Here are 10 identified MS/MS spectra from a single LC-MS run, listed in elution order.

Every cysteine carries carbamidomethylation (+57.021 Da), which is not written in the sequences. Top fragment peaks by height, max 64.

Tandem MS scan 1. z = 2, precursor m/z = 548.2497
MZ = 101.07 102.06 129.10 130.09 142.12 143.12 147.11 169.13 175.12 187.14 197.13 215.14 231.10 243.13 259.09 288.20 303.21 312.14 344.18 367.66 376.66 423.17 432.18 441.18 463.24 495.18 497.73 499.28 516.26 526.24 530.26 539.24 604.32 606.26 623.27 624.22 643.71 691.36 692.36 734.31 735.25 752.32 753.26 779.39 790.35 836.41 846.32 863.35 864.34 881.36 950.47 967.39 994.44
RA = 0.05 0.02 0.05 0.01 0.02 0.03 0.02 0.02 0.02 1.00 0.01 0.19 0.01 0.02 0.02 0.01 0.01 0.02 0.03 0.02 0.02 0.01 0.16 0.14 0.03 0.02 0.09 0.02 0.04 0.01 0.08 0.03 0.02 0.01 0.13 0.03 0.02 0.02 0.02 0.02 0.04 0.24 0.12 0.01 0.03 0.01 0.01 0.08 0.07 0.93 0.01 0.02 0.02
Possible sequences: {"TIEECCRK": "firm, 99%"}
Error: -0.0 ppm
Organism: Homo sapiens
Peak identities: {"102.06": "immonium E", "129.10": "y1-H2O", "130.09": "y1-NH3", "147.11": "y1", "187.14": "a2", "197.13": "b2-H2O", "215.14": "b2", "231.10": "internal EE-CO", "243.13": "internal IE", "259.09": "internal EE", "303.21": "y2", "312.14": "y4 2+", "344.18": "b3", "367.66": "y5-H2O 2+", "376.66": "y5 2+", "432.18": "y6-H2O 2+", "441.18": "y6 2+", "463.24": "y3", "497.73": "y7 2+", "539.24": "p-H2O 2+", "623.27": "y4", "734.31": "y5-H2O", "752.32": "y5", "863.35": "y6-H2O", "864.34": "y6-NH3", "881.36": "y6", "994.44": "y7"}

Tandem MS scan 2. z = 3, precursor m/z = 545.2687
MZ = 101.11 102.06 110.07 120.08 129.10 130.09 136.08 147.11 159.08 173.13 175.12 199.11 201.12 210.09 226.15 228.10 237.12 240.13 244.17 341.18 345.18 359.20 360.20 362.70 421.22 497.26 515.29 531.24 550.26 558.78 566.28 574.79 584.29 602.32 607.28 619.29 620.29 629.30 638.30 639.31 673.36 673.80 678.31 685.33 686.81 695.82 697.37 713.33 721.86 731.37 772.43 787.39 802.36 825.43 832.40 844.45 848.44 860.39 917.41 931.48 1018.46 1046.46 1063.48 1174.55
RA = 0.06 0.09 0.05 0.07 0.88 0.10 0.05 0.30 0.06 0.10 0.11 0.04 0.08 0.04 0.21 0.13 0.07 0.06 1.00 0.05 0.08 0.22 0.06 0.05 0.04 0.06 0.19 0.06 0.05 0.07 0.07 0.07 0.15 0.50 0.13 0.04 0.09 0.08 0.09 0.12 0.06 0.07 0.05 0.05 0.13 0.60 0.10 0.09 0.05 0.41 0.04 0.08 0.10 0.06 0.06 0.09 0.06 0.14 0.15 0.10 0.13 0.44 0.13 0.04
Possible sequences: {"TYREYFGEKTDPK": "firm, 99%"}
Error: +3.6 ppm
Organism: Homo sapiens
Peak identities: {"101.11": "immonium K", "102.06": "immonium E", "120.08": "immonium F", "129.10": "y1-H2O", "130.09": "y1-NH3", "136.08": "immonium Y", "147.11": "y1", "226.15": "y2-H2O", "237.12": "a2", "244.17": "y2", "341.18": "y3-H2O", "345.18": "internal KTD", "421.22": "b3", "550.26": "b4", "607.28": "y10 2+", "629.30": "b10-H2O 2+", "638.30": "b10 2+", "685.33": "a5", "686.81": "b11-H2O 2+", "695.82": "b11 2+", "713.33": "b5", "832.40": "a6", "860.39": "b6", "917.41": "b7", "1018.46": "a8", "1046.46": "b8", "1174.55": "b9"}

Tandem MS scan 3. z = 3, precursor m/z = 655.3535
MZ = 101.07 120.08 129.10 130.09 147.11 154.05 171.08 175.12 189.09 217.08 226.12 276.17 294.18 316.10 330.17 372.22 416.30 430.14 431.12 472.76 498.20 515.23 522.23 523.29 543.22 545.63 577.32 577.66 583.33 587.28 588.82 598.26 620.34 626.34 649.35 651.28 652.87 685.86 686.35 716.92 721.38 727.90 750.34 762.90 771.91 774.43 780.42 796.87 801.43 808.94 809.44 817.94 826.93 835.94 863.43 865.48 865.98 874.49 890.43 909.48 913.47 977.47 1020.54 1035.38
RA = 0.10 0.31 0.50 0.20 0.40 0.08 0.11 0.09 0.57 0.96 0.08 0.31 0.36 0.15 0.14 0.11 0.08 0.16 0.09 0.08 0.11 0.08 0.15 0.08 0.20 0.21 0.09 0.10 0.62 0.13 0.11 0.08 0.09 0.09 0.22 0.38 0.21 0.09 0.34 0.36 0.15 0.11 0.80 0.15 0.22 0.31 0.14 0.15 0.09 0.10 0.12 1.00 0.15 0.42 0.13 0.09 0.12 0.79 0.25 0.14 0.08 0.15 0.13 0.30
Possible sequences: {"SELSDKKRPETVATQFK": "firm, 99%"}
Error: +0.6 ppm
Organism: Homo sapiens
Peak identities: {"101.07": "immonium Q", "120.08": "immonium F", "129.10": "y1-H2O", "130.09": "y1-NH3", "147.11": "y1", "189.09": "a2", "217.08": "b2", "294.18": "y2", "330.17": "b3", "372.22": "internal DKK", "472.76": "b8 2+", "523.29": "y4", "545.63": "y14 3+", "583.33": "y15 3+", "588.82": "y10 2+", "626.34": "y16 3+", "649.35": "p-H2O 3+", "652.87": "y11 2+", "685.86": "b12 2+", "716.92": "y12 2+", "721.38": "b13 2+", "762.90": "b14-H2O 2+", "771.91": "b14 2+", "774.43": "y13 2+", "808.94": "y14-H2O 2+", "809.44": "y14-NH3 2+", "817.94": "y14 2+", "826.93": "b15-H2O 2+", "835.94": "b15 2+", "865.48": "y15-H2O 2+", "865.98": "y15-NH3 2+", "874.49": "y15 2+", "909.48": "b16 2+", "1020.54": "y9"}

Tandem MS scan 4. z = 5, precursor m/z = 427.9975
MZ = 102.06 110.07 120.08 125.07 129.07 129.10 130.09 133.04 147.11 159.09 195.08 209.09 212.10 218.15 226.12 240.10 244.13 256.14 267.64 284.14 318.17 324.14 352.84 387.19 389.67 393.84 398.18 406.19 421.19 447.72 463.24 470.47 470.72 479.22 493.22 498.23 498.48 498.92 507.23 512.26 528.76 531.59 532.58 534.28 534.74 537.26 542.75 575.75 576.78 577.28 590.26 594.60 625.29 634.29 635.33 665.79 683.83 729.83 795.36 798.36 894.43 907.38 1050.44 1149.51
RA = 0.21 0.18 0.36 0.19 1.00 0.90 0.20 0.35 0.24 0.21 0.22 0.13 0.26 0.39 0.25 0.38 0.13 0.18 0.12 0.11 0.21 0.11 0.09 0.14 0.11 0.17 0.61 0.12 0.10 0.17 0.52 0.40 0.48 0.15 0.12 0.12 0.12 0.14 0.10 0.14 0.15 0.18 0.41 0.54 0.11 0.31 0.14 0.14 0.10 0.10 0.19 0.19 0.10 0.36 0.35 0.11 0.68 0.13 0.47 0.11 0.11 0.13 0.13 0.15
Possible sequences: {"EQPWHKECFVCTACRK": "firm, 99%"}
Error: +0.6 ppm
Organism: Homo sapiens
Peak identities: {"102.06": "a1", "110.07": "immonium H", "120.08": "immonium F", "129.10": "y1-H2O", "130.09": "y1-NH3", "133.04": "immonium C(cam)", "147.11": "y1", "159.09": "immonium W", "240.10": "b2-H2O", "267.64": "y4 2+", "318.17": "y5 2+", "389.67": "y6-NH3 2+", "398.18": "y6 2+", "447.72": "y7 2+", "463.24": "y3", "532.58": "y12 3+", "534.28": "y4", "594.60": "y13 3+", "635.33": "y5", "665.79": "y10 2+", "729.83": "y11 2+", "795.36": "y6", "798.36": "y12 2+", "894.43": "y7"}

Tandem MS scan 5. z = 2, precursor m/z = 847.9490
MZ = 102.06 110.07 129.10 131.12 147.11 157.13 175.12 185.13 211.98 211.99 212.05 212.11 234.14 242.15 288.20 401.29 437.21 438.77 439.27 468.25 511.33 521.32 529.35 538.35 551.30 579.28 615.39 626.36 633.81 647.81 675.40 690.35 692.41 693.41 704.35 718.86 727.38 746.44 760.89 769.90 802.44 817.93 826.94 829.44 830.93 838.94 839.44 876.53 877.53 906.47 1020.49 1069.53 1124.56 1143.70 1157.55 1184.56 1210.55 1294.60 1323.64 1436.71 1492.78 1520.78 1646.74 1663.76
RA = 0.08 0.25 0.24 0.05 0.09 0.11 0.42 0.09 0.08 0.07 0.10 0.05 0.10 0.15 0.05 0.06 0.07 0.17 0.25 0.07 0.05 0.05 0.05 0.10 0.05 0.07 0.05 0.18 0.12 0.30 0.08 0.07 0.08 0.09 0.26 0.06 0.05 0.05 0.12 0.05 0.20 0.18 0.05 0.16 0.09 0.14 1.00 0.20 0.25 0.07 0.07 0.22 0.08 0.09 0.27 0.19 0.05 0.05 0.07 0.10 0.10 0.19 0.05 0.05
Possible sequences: {"LQLRDYCAHHLIR": "firm, 99%"}
Error: -0.0 ppm
Organism: Homo sapiens
Peak identities: {"110.07": "immonium H", "175.12": "y1", "242.15": "b2", "288.20": "y2", "401.29": "y3", "511.33": "b4", "521.32": "y4-NH3", "538.35": "y4", "579.28": "b9 2+", "626.36": "b5", "647.81": "b10 2+", "675.40": "y5", "704.35": "b11 2+", "718.86": "y11-NH3 2+", "727.38": "y11 2+", "746.44": "y6", "760.89": "b12 2+", "838.94": "p-H2O 2+", "839.44": "p-NH3 2+", "906.47": "y7", "1020.49": "b8", "1069.53": "y8", "1157.55": "b9", "1184.56": "y9", "1294.60": "b10", "1323.64": "y10-NH3", "1436.71": "y11-NH3", "1492.78": "a12", "1520.78": "b12"}

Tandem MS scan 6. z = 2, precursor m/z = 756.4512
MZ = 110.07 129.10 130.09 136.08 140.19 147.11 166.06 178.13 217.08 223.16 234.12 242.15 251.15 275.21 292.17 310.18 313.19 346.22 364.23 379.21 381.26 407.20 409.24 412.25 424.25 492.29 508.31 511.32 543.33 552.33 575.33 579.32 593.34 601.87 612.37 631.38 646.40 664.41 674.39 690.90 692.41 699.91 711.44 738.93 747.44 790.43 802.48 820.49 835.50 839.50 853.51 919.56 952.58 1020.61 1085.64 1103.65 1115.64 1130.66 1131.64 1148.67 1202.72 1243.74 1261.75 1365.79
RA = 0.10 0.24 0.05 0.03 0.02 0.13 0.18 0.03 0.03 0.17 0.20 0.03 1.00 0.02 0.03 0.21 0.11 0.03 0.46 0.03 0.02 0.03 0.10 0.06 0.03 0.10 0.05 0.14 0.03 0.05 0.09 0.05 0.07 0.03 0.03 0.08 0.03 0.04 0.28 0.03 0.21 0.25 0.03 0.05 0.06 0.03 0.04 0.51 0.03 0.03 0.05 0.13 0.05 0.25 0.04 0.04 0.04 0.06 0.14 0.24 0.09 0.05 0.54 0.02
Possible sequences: {"LHLQTVPSKVVYK": "firm, 99%"}
Error: +0.5 ppm
Organism: Homo sapiens
Peak identities: {"110.07": "immonium H", "129.10": "y1-H2O", "130.09": "y1-NH3", "136.08": "immonium Y", "147.11": "y1", "223.16": "a2", "242.15": "internal LQ", "251.15": "b2", "292.17": "y2-H2O", "310.18": "y2", "313.19": "internal PSK", "346.22": "b3-H2O", "364.23": "b3", "379.21": "internal HLQ", "409.24": "y3", "412.25": "internal VPSK", "492.29": "b4", "508.31": "y4", "511.32": "internal PSKVV", "543.33": "b10-H2O 2+", "552.33": "b10 2+", "575.33": "b5-H2O", "593.34": "b5", "601.87": "b11 2+", "631.38": "y11 2+", "664.41": "a6", "674.39": "b6-H2O", "690.90": "y12-H2O 2+", "692.41": "b6", "699.91": "y12 2+", "747.44": "p-H2O 2+", "802.48": "y7-H2O", "820.49": "y7", "919.56": "y8", "1020.61": "y9", "1085.64": "b10-H2O", "1103.65": "b10", "1130.66": "y10-H2O", "1131.64": "y10-NH3", "1148.67": "y10", "1202.72": "b11", "1243.74": "y11-H2O", "1261.75": "y11", "1365.79": "b12"}

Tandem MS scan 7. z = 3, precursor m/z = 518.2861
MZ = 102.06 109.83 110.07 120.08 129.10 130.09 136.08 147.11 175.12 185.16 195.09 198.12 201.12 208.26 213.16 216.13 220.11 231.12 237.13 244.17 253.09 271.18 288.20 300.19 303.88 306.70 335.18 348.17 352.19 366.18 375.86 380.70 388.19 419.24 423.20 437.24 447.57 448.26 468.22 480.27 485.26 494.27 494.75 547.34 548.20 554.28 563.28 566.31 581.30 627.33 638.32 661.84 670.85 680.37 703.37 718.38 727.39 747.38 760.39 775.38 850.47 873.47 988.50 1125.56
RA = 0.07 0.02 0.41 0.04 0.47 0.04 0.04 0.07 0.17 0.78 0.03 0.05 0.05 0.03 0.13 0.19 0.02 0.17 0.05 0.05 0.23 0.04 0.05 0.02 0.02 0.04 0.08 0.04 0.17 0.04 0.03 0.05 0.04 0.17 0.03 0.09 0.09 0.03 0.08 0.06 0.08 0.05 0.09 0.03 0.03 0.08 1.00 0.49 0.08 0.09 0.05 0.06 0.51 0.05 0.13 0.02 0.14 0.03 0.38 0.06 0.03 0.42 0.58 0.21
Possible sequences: {"VISKHDLGHFMLR": "firm, 99%"}
Error: +1.3 ppm
Organism: Homo sapiens
Peak identities: {"110.07": "immonium H", "120.08": "immonium F", "175.12": "y1", "185.16": "a2", "195.09": "internal GH", "198.12": "internal SK-H2O", "201.12": "internal IS", "213.16": "b2", "216.13": "internal SK", "253.09": "internal HD", "271.18": "y2-NH3", "288.20": "y2", "300.19": "b3", "352.19": "y5 2+", "366.18": "internal HDL", "380.70": "y6 2+", "419.24": "y3", "423.20": "internal HDLG", "437.24": "y7 2+", "447.57": "y11 3+", "468.22": "internal SKHD", "485.26": "b9-H2O 2+", "494.27": "b9 2+", "494.75": "y8 2+", "547.34": "b5-H2O", "554.28": "y9-H2O 2+", "563.28": "y9 2+", "566.31": "y4", "627.33": "y10 2+", "661.84": "y11-H2O 2+", "670.85": "y11 2+", "680.37": "b6", "703.37": "y5", "718.38": "y12-H2O 2+", "727.39": "y12 2+", "760.39": "y6", "850.47": "b8", "873.47": "y7", "988.50": "y8", "1125.56": "y9"}

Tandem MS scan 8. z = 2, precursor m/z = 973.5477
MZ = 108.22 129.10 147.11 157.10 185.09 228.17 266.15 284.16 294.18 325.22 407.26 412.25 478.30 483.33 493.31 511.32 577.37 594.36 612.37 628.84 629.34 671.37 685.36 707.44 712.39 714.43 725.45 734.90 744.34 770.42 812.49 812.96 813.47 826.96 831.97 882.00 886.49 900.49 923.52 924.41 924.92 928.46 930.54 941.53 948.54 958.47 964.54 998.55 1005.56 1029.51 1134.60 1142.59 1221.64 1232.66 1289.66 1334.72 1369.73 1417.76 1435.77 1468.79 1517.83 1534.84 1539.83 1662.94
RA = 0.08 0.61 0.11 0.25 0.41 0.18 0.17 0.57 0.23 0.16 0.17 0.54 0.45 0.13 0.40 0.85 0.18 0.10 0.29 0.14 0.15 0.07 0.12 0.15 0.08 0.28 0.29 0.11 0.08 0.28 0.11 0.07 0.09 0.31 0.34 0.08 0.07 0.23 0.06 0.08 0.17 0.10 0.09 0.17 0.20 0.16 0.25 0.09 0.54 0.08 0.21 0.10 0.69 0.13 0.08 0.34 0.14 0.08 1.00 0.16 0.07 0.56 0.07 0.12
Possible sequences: {"SPVKVTLSEGPHHVALFK": "firm, 99%"}
Error: +1.2 ppm
Organism: Homo sapiens
Peak identities: {"129.10": "y1-H2O", "147.11": "y1", "157.10": "a2", "185.09": "b2", "228.17": "internal VK", "266.15": "b3-H2O", "284.16": "b3", "294.18": "y2", "325.22": "internal PVK", "407.26": "y3", "412.25": "b4", "478.30": "y4", "483.33": "a5", "493.31": "b5-H2O", "511.32": "b5", "577.37": "y5", "594.36": "b6-H2O", "612.37": "b6", "685.36": "b13 2+", "707.44": "b7-H2O", "714.43": "y6", "725.45": "b7", "734.90": "b14 2+", "770.42": "b15 2+", "812.49": "b8", "826.96": "b16 2+", "831.97": "y15 2+", "900.49": "b17 2+", "923.52": "b9-H2O", "941.53": "b9", "948.54": "y8", "964.54": "p-H2O 2+", "998.55": "b10", "1005.56": "y9", "1134.60": "y10", "1221.64": "y11", "1232.66": "b12", "1334.72": "y12", "1369.73": "b13", "1417.76": "y13-H2O", "1435.77": "y13", "1468.79": "b14", "1534.84": "y14", "1539.83": "b15", "1662.94": "y15"}

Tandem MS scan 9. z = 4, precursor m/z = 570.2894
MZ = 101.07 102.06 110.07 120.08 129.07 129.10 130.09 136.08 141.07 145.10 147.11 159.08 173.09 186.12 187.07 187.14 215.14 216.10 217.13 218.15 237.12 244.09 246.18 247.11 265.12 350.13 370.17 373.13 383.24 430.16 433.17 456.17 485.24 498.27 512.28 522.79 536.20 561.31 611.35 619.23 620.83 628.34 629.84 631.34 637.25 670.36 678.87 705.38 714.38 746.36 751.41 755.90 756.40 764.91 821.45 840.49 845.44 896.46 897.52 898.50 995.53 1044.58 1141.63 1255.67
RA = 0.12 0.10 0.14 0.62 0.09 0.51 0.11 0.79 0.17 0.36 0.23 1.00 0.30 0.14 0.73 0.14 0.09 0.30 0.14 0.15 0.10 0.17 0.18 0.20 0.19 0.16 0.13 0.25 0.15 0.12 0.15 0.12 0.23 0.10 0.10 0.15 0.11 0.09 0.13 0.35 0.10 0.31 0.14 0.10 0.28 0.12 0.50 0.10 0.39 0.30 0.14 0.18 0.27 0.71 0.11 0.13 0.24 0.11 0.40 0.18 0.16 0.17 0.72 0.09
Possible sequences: {"DAGEYTITATNPFGTKVEHVK": "firm, 99%"}
Error: +0.3 ppm
Organism: Homo sapiens
Peak identities: {"101.07": "internal AG-CO", "102.06": "immonium E", "110.07": "immonium H", "120.08": "immonium F", "129.07": "internal AG", "129.10": "y1-H2O", "130.09": "y1-NH3", "136.08": "immonium Y", "145.10": "internal TA-CO", "147.11": "y1", "159.08": "a2", "173.09": "internal TA", "187.07": "b2", "187.14": "internal TI-CO", "215.14": "internal TI", "216.10": "a3", "237.12": "internal YT-CO", "244.09": "b3", "246.18": "y2", "247.11": "internal YT-H2O", "265.12": "internal YT", "350.13": "internal GEY", "373.13": "b4", "383.24": "y3", "512.28": "y4", "522.79": "y9 2+", "536.20": "b5", "611.35": "y5", "619.23": "b6-H2O", "628.34": "y11 2+", "637.25": "b6", "670.36": "y12-NH3 2+", "678.87": "y12 2+", "705.38": "y13-H2O 2+", "714.38": "y13 2+", "755.90": "y14-H2O 2+", "756.40": "y14-NH3 2+", "764.91": "y14 2+", "821.45": "y15 2+", "840.49": "y7", "897.52": "y8", "1044.58": "y9", "1141.63": "y10", "1255.67": "y11"}

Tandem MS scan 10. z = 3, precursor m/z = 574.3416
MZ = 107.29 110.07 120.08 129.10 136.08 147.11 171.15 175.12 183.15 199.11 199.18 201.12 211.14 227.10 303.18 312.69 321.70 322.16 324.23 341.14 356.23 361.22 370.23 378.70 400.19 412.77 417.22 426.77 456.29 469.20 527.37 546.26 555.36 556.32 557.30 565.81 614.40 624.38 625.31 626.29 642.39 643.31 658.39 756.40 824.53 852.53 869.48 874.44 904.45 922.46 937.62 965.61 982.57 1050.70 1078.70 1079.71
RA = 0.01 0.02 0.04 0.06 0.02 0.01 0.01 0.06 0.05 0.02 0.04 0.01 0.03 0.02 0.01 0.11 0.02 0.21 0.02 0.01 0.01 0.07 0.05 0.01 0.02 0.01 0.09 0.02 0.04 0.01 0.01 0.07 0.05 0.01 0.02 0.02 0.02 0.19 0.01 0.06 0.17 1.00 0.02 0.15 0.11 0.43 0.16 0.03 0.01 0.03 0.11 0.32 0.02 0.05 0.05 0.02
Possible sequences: {"RSIVVSPILIPENQR": "firm, 99%"}
Error: +2.0 ppm
Organism: Homo sapiens
Peak identities: {"175.12": "y1", "183.15": "internal PI-CO", "199.11": "internal PE-CO", "201.12": "internal SI", "211.14": "internal PI", "227.10": "internal PE", "303.18": "y2", "312.69": "b6-H2O 2+", "321.70": "b6 2+", "322.16": "y5 2+", "324.23": "internal PIL", "341.14": "internal PEN", "361.22": "b7-H2O 2+", "370.23": "b7 2+", "378.70": "y6 2+", "400.19": "y3-NH3", "417.22": "y3", "426.77": "b8 2+", "456.29": "b4", "469.20": "internal PENQ", "527.37": "a5", "546.26": "y4", "555.36": "b5", "614.40": "a6", "624.38": "b6-H2O", "625.31": "y5-H2O", "626.29": "y5-NH3", "642.39": "b6", "643.31": "y5", "756.40": "y6", "824.53": "a8", "852.53": "b8", "869.48": "y7", "937.62": "a9", "965.61": "b9", "982.57": "y8", "1050.70": "a10", "1078.70": "b10"}

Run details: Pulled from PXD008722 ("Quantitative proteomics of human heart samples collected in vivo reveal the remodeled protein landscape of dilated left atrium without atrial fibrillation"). Species: Homo sapiens. Conditions of this sample: material: right atrium biopsy; clinical group: mitral valve regurgitation; fraction: 5. Protease used: trypsin. The spectra come from Q Exactive, and fragmentation was by HCD.